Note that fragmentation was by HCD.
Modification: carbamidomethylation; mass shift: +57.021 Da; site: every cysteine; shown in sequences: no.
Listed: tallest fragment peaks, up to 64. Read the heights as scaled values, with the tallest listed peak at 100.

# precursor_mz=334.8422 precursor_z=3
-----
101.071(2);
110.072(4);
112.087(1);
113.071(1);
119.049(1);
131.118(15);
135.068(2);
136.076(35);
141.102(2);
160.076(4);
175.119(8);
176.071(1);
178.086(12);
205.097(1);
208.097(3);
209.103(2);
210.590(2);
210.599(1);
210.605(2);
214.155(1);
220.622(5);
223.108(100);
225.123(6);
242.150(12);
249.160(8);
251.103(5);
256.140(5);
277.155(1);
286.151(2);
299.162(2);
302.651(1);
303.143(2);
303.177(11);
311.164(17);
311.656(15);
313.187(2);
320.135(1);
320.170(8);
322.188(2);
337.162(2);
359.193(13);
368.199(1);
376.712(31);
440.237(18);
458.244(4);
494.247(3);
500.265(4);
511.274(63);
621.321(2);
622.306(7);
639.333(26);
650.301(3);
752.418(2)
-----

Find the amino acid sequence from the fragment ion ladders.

The precursor ion at m/z 334.8422 carries charge 3+, so its neutral mass is 1001.505 Da.

Reading the y ions from the C-terminus, with water plus a proton (19.018) as the start:
y1 175.119: +156.101 = R
y2 303.177: +128.058 = Q
y3 440.237: +137.060 = H
y4 511.274: +71.037 = A
y5 639.333: +128.059 = Q
y6 752.418: +113.085 = L/I
Between the last y ion and the whole peptide (MH+): 250.09 = maybe S + Y; order not shown

From these steps alone: <gap 250.09>LQAHQR. L is written for L/I.

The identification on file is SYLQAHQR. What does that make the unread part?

SY accounts for the 250.09 gap (calc. 250.095).
Its calculated mass is 1001.504 Da, and the precursor gives 1001.505.

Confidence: secure
Peak identities:
ion	m/z
y1	175.119
y2	303.177
y3	440.237
y3 2+	220.622
y4	511.274
y4 2+	256.140
y5	639.333
y5 2+	320.170
y6	752.418
y6 2+	376.712
y7 2+	458.244
b2	251.103
y2-NH3	286.151
y4-NH3	494.247
y5-NH3	622.306
y5-NH3 2+	311.656
y6-NH3 2+	368.199
a2	223.108
internal AH	209.103
internal LQ-CO	214.155
internal LQ	242.150
internal YL-CO	249.160
internal YL	277.155
internal LQA	313.187
internal QAH	337.162
imm. Q	101.071
imm. H	110.072
imm. R-NH3	112.087
imm. Y	136.076